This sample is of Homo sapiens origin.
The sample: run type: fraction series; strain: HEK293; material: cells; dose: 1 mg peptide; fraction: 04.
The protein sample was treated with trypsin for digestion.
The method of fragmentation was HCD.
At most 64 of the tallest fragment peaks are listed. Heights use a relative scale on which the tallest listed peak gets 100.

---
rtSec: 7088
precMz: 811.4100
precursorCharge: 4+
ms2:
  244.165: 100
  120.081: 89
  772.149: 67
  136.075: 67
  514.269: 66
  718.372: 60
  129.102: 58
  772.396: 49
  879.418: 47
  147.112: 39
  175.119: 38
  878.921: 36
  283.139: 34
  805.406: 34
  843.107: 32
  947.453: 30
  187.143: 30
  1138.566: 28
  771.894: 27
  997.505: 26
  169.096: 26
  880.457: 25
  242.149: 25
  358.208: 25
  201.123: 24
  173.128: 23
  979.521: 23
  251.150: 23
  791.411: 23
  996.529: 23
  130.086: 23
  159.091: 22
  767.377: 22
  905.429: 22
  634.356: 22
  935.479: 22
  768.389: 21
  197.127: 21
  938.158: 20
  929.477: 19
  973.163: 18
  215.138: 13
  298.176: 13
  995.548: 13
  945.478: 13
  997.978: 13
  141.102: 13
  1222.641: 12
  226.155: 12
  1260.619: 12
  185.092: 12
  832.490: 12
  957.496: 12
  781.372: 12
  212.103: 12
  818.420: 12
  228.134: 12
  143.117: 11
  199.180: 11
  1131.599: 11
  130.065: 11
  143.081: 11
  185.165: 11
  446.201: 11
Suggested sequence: (carb)-DPANYILHAVLVHSGDNHGGHYVVYLNPK [0.90]
Modified residues: carbamylation on the N-terminus
Elemental formula: C147H216N42O42
Bond coverage: 11 of 28
Protein: Ubiquitin carboxyl-terminal hydrolase 7 (USP7, Q93009)
Residues: 444-472
Neutral mass: 3241.611 Da
Identified fragments:
147.112	y1
244.165	y2
358.208	y3
634.356	y5
832.490	y7
995.548	y8
878.921	y16 2+
947.453	y17 2+
1138.566	y21 2+
880.457	y24 3+
771.894	y28 4+
129.102	y1-H2O
130.086	y1-NH3
226.155	y2-H2O
283.139	internal-PAN
446.201	internal-PANY
136.075	imm(Y)
772.149	y28 4+ isotope
772.396	y28 4+ 2nd isotope
879.418	y16 2+ isotope